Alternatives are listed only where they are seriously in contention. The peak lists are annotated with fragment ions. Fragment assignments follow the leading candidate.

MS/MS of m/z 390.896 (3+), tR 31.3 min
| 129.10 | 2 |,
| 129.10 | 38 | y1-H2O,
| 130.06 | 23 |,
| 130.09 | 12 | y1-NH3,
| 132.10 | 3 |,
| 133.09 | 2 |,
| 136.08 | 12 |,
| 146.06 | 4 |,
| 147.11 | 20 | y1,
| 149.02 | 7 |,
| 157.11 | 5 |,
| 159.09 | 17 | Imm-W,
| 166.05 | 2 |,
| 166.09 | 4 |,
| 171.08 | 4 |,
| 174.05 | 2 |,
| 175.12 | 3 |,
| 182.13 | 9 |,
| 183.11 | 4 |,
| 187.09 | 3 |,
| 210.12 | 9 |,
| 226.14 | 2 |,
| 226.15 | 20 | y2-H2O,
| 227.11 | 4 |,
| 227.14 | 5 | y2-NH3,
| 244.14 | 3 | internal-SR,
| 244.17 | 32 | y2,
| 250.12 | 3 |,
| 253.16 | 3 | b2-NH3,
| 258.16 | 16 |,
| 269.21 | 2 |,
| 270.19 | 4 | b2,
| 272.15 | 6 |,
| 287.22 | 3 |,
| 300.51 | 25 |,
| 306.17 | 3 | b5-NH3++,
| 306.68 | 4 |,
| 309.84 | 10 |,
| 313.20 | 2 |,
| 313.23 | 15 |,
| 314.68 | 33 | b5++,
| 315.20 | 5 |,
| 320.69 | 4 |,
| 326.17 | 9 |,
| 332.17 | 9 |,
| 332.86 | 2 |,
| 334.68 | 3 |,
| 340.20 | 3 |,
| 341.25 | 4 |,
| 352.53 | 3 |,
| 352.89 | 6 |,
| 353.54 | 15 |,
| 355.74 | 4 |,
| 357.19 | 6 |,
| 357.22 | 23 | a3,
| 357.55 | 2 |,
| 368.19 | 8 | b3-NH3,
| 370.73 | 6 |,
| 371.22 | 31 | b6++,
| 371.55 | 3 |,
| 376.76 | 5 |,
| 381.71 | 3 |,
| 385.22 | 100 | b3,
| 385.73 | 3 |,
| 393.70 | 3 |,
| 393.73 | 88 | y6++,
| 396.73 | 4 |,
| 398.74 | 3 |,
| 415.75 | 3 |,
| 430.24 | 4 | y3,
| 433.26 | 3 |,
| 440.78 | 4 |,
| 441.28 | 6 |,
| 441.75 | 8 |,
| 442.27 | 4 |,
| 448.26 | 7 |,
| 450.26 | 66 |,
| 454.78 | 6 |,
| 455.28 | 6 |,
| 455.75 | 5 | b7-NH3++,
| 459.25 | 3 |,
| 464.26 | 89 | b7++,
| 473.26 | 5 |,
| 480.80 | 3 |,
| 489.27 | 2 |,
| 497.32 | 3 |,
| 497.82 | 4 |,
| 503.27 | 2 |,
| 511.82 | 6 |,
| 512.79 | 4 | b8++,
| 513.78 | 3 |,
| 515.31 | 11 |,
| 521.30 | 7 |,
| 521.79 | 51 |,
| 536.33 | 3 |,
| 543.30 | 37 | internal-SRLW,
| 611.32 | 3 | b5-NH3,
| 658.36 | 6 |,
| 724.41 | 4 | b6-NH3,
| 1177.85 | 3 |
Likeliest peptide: RLDSRLWPK - 0.99
Mods: none
Intensity explained: 53%
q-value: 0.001
Species: Homo sapiens
Precursor neutral mass: 1169.666 Da

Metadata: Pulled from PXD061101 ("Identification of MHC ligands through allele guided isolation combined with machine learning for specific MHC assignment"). The sample was taken from Homo sapiens. Sample conditions: strain: LP-1; material: cell line MHC class I immunopeptides; extract: 35% acetonitrile C18 elution. Protease digestion: not performed. Instrument used: Q Exactive. Fragmentation used: HCD.